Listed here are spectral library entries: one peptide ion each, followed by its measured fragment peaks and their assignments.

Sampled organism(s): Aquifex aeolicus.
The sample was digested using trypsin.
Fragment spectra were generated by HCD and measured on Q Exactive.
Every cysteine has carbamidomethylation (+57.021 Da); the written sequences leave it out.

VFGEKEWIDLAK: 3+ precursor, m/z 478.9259
{219.149, 999} = a2
{668.350, 722} = y11(2+)
{594.815, 669} = y10(2+)
{874.464, 601} = y7
{745.422, 508} = y6
{218.150, 418} = y2
{446.263, 321} = y4
{331.233, 314} = y3
{501.782, 279} = y8(2+)
{240.134, 227} = internal EK-H2O
{559.343, 213} = y5
{1005.468, 173}
{200.139, 168} = y2-H2O
{247.144, 158} = b2
{730.433, 155}
{1002.560, 152} = y8
{444.210, 149} = internal GEKE
{858.404, 126}
{228.133, 125}
{844.470, 122}
{426.199, 120}
{591.271, 115}
{201.124, 115} = y2-NH3
{159.076, 108} = internal GE-CO
{856.457, 107} = y7-H2O
{777.354, 100}
{258.145, 96} = internal EK
{260.196, 92}
{205.097, 91} = internal FG
{659.847, 87}
{219.114, 80}
{493.270, 80} = y8-NH3(2+)
{573.267, 79} = internal EKEW
{159.091, 77} = imm. W
{566.304, 77} = y9(2+)
{876.455, 76}
{315.166, 75} = internal GEK
{183.112, 72}
{557.299, 70} = y9-H2O(2+)
{617.350, 69}
{586.808, 68}
{334.141, 68} = internal FGE
{276.157, 67}
{187.071, 66} = internal GE
{199.179, 66}
{229.117, 64} = internal ID
{827.454, 63}
{743.367, 61}
{297.156, 60} = internal GEK-H2O
{544.245, 60}
{585.814, 60} = y10-H2O(2+)
{630.291, 60}
{157.133, 58}
{1468.892, 53}
{1190.602, 51}
{1189.579, 51}
{155.118, 49}
{584.828, 48}
{211.107, 48}
{316.131, 46} = internal EW
{602.294, 44}
{158.868, 43}
{212.104, 42}
Probability correct: 99%

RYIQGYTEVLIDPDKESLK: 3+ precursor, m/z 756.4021
{362.170, 999}
{816.444, 459} = y7
{1011.489, 413} = b8
{1110.552, 316} = b9
{1044.558, 280} = y9
{931.475, 263} = y8
{475.255, 220}
{263.102, 196}
{408.726, 189} = y7(2+)
{447.259, 178}
{1223.636, 174} = b10
{497.241, 171} = b8-H2O(2+)
{1157.643, 161} = y10
{277.155, 124} = internal YI
{781.403, 117} = b6
{426.164, 117}
{525.234, 112}
{488.257, 98}
{555.786, 88} = b9(2+)
{334.176, 87}
{1451.754, 85} = b12
{328.188, 78}
{604.366, 77} = y5
{522.786, 76} = y9(2+)
{793.390, 73}
{539.250, 71}
{882.449, 70} = b7
{618.340, 70} = b5
{249.160, 69} = internal YI-CO
{610.326, 68}
{283.130, 67}
{265.119, 66} = internal YT
{696.314, 66}
{1039.527, 66}
{638.321, 62}
{561.314, 61} = b4
{892.464, 60}
{441.728, 58} = b7(2+)
{466.242, 53} = y8(2+)
{795.377, 51}
{785.369, 51}
{981.464, 50}
{579.321, 50} = y10(2+)
{706.352, 46}
{1038.524, 46}
{864.437, 46} = b7-H2O
{278.113, 45}
{593.295, 44}
{1256.717, 42} = y11
{1080.446, 41}
{506.750, 38}
{1082.564, 38} = a9
{1225.633, 37}
{983.503, 37}
{737.377, 36}
{792.398, 36}
{739.379, 35}
{1005.009, 33}
{670.337, 33} = internal PDKESL
{378.202, 33}
{342.201, 32} = internal EVL
{347.228, 32} = y3
{491.251, 32}
{798.434, 32} = y7-H2O
Probability correct: 99%